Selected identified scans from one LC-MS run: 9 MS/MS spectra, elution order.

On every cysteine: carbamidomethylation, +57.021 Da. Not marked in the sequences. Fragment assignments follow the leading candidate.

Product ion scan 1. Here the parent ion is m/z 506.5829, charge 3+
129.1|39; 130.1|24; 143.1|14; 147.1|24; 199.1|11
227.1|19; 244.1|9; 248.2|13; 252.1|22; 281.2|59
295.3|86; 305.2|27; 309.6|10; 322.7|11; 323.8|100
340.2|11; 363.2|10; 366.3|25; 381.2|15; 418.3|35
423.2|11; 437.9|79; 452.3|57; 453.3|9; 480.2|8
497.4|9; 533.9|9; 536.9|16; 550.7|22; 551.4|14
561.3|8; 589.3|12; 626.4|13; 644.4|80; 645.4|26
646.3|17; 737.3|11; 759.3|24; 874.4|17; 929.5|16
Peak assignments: y1 at 147.1; y2 at 248.2; y3 at 305.2; y4 at 418.3; y6 at 644.4; y6++ at 322.7; y9 at 929.5; y10++ at 533.9; y12+++ at 423.2; b2 at 252.1; b3 at 381.2; b4 at 452.3; b4++ at 227.1; b5 at 589.3; b5++ at 295.3; b6++ at 323.8; b8 at 874.4; b8++ at 437.9; b10++ at 550.7; y1-H2O at 129.1; y6-H2O at 626.4; b3-H2O at 363.2; a5 at 561.3; b7 or y7 at 759.3; b4 M+1 at 453.3; y6 M+1 at 645.4
Candidate sequences:
#1 HNEAHGIDPELGTK, probability 99%
Precursor error: -0.1 ppm
Bond coverage: 10 of 13
Source protein: L-lysine-epsilon aminotransferase (lat, I7FH82)
Organism: Mycolicibacterium smegmatis
Precursor neutral mass: 1516.727 Da
Residues the ladder does not order: H1-N2, I7-D8, P9-E10

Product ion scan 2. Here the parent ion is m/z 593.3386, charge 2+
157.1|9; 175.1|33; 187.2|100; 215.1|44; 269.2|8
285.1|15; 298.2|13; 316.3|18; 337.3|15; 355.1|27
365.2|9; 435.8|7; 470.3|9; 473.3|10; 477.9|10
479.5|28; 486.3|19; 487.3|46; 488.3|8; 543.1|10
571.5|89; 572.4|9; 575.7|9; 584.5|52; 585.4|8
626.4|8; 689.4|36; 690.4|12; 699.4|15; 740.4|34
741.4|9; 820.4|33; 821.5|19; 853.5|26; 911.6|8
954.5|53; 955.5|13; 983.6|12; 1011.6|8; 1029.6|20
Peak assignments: y1 at 175.1; y4 at 487.3; y7++ at 435.8; y8++ at 486.3; b2 at 215.1; b3 at 316.3; b6 at 699.4; b9 at 1011.6; y1-H2O at 157.1; y4-NH3 at 470.3; y5-NH3 at 626.4; y6-NH3 at 740.4; y7-NH3 at 853.5; y8-NH3 at 954.5; b3-H2O at 298.2; a2 at 187.2; a9 at 983.6; y9++ or b5 at 543.1; parent-H2O++ at 584.5; y4 M+1 at 488.3; y6-NH3 M+1 at 741.4; y8-NH3 M+1 at 955.5
Candidate sequences:
#1 TLTLNRPQSR, probability 99%
Precursor error: +0.1 ppm
Bond coverage: 4 of 9
Precursor neutral mass: 1184.663 Da
Residues the ladder does not order: T1-L2, L4-R6, P7-S9

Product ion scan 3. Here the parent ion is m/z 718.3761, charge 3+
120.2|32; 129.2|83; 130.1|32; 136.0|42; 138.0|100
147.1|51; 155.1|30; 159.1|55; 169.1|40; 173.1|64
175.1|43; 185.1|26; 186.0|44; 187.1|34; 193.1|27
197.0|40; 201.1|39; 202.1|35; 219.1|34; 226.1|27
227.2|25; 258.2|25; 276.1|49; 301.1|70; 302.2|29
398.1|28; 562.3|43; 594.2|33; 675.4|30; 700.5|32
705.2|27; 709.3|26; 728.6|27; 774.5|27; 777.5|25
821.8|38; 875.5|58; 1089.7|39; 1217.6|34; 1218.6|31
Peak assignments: y1 at 147.1; y6 at 705.2; y13++ at 728.6; y14++ at 821.8; b2 at 201.1; y1-H2O at 129.2; a2 at 173.1; imm(F) at 120.2; imm(W) at 159.1
Candidate sequences:
#1 ISDPVWSSVALHRPAEFNK, probability 90%
Precursor error: -0.0 ppm
Bond coverage: 5 of 18
Source protein: Coproheme decarboxylase (chdC, A0QW25)
Organism: Mycolicibacterium smegmatis
Precursor neutral mass: 2152.106 Da
Residues the ladder does not order: I1-S2, D3-V5, S7-R13, P14-N18

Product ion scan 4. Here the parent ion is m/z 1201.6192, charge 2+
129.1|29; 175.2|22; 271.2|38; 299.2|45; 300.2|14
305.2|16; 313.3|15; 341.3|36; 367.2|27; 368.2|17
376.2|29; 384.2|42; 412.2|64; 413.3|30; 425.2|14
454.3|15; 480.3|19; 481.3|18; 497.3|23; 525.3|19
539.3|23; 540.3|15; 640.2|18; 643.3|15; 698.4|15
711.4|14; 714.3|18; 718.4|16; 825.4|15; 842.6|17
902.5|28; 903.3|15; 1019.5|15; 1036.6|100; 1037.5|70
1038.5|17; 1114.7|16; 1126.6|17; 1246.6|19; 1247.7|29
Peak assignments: y3 at 305.2; y4 at 376.2; y5 at 539.3; y7 at 711.4; y8 at 825.4; y10 at 1036.6; y12 at 1246.6; b4 at 299.2; b5 at 412.2; b6 at 525.3; y10-NH3 at 1019.5; a4 at 271.2; a5 at 384.2; a6 at 497.3; b2 or y1-H2O at 129.1; y10 M+1 at 1037.5
Candidate sequences:
#1 AGGILISGSAAGNSPIPNNATYAASK, probability 90%
Precursor error: +0.0 ppm
Bond coverage: 10 of 25
Source protein: NADP-dependent 3-hydroxy acid dehydrogenase YdfG (MSMEI_4605, I7GCS8)
Organism: Mycolicibacterium smegmatis
Precursor neutral mass: 2401.224 Da
Residues the ladder does not order: A1-I4, S7-S14, P15-I16, P17-N18, A20-T21, A24-K26

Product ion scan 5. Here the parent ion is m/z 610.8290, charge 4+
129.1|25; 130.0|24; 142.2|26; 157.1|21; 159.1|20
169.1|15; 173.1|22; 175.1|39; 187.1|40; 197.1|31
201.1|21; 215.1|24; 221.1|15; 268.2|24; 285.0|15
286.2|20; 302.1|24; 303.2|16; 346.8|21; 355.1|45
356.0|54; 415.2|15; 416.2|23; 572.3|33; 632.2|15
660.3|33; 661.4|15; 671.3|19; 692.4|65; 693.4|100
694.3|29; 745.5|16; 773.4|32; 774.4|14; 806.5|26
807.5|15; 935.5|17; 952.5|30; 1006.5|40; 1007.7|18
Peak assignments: y1 at 175.1; y2 at 303.2; y3 at 416.2; y5 at 572.3; y6 at 671.3; b6 at 660.3; b7 at 773.4; b18++ at 935.5; y1-H2O at 157.1; y2-NH3 at 286.2; b6 M+1 at 661.4; b7 M+1 at 774.4
Candidate sequences:
#1 ARDFVALVSSGVHAETEVGVLQR, probability 90%
Precursor error: -0.1 ppm
Bond coverage: 7 of 22
Source protein: Aminopeptidase N (MSMEI_4573, I7FI17)
Organism: Mycolicibacterium smegmatis
Precursor neutral mass: 2439.287 Da
Residues the ladder does not order: A1-A6, V8-E17, G19-V20

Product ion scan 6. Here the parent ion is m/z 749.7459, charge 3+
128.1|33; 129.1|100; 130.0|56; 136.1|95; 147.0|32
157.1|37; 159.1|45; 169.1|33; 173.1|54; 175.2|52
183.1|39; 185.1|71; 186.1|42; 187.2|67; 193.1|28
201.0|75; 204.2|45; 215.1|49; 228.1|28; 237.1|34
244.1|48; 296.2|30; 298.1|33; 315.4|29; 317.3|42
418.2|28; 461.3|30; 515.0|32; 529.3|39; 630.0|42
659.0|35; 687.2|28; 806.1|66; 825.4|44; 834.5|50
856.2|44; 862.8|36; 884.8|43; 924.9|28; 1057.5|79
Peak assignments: y1 at 147.0; y2 at 204.2; y3 at 317.3; y4 at 418.2; y10 at 1057.5; y10++ at 529.3; b2 at 201.0; y1-H2O at 129.1; a2 at 173.1; imm(Y) at 136.1
Candidate sequences:
#1 VTLTYLDQAGKPQTVDVTLGK, probability 90%
Precursor error: +0.0 ppm
Bond coverage: 6 of 20
Source protein: Peptidase S1 and S6, chymotrypsin/Hap (MSMEG_5486, A0R3I6)
Organism: Mycolicibacterium smegmatis
Precursor neutral mass: 2246.216 Da
Residues the ladder does not order: V1-T2, L3-K11, P12-V17

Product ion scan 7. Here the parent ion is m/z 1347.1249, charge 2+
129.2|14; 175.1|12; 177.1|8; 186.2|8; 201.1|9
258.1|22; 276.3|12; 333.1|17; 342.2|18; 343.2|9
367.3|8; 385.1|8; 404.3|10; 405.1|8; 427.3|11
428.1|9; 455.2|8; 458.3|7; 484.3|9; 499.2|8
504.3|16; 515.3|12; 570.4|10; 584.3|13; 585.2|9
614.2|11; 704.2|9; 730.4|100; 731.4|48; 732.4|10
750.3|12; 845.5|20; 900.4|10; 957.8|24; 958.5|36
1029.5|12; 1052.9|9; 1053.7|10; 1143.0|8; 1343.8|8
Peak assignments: y2 at 276.3; y4 at 504.3; y6 at 730.4; y7 at 845.5; y8 at 958.5; y9 at 1029.5; y12 at 1343.8; b3 at 333.1; b4 at 404.3; b8 at 750.3; y1-H2O at 129.2; y2-H2O at 258.1; a2 at 177.1; y6 M+1 at 731.4
Candidate sequences:
#1 GFQASDGSSVVVSENAEALDPEDLEK, probability 90%
Precursor error: +0.0 ppm
Bond coverage: 10 of 25
Source protein: ATP synthase subunit alpha (atpA, A0R202)
Organism: Mycolicibacterium smegmatis
Precursor neutral mass: 2692.235 Da
Residues the ladder does not order: G1-Q3, S5-S8, S9-E14, N15-E17, P21-E22, D23-L24, E25-K26

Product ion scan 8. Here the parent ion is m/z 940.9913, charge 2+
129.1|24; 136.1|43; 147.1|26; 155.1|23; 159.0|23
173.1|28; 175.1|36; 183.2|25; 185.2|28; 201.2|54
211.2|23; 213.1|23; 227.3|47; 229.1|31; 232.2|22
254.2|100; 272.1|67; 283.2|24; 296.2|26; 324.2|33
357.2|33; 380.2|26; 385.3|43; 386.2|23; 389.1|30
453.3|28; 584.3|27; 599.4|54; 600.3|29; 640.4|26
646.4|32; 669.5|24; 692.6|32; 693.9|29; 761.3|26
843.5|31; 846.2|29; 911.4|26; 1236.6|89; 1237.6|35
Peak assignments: y1 at 147.1; y8 at 911.4; y11 at 1236.6; y12++ at 692.6; b2 at 173.1; b3 at 272.1; b4 at 385.3; y1-H2O at 129.1; y15-H2O++ at 846.2; b2-H2O at 155.1; b3-H2O at 254.2; a4 at 357.2; imm(Y) at 136.1; y11 M+1 at 1237.6
Candidate sequences:
#1 ATVLIFPDLNTGNNTYK, probability 90%
Precursor error: +0.0 ppm
Bond coverage: 7 of 16
Source protein: Phosphate acetyltransferase (pta, I7FWZ7)
Organism: Mycolicibacterium smegmatis
Precursor neutral mass: 1879.968 Da
Residues the ladder does not order: A1-T2, P7-L9, N10-Y16

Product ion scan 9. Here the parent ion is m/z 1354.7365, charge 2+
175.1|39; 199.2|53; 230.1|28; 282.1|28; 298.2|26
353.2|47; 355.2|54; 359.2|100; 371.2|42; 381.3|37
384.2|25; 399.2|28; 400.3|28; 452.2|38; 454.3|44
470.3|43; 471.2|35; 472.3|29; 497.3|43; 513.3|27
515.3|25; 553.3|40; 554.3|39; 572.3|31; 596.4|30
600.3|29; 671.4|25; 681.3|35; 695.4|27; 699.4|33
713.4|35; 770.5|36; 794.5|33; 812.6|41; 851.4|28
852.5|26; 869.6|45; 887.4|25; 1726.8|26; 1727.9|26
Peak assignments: y1 at 175.1; y3 at 359.2; y7 at 887.4; y16 at 1726.8; b2 at 199.2; b3 at 298.2; b4 at 399.2; b5 at 470.3; b7 at 699.4; b8 at 812.6; b9 at 869.6; b4-H2O at 381.3; b5-H2O at 452.2; b6-H2O at 553.3; b7-H2O at 681.3; b8-H2O at 794.5; b9-H2O at 851.4; a7 at 671.4; y16 M+1 at 1727.9
Candidate sequences:
#1 VVVTATQLGIPVPGFASALSYYDALR, probability 90%
Precursor error: -0.0 ppm
Bond coverage: 11 of 25
Source protein: 6-phosphogluconate dehydrogenase, decarboxylating (gnd, A0QYE7)
Organism: Mycolicibacterium smegmatis
Precursor neutral mass: 2707.458 Da
Residues the ladder does not order: T6-Q7, P11-L19, S20-D23, A24-L25

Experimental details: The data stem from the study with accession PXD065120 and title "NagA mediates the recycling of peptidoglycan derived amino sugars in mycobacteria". This one is from Mycolicibacterium smegmatis. Recorded for this sample: material: whole cells; medium: Middlebrook 7H9; time: mid-exponential phase (OD600 0.8); genotype: nagA deletion mutant. The protein sample was treated with trypsin for digestion. Instrument | Orbitrap Fusion. Low-resolution MS/MS; allow 0.5 m/z on fragment masses.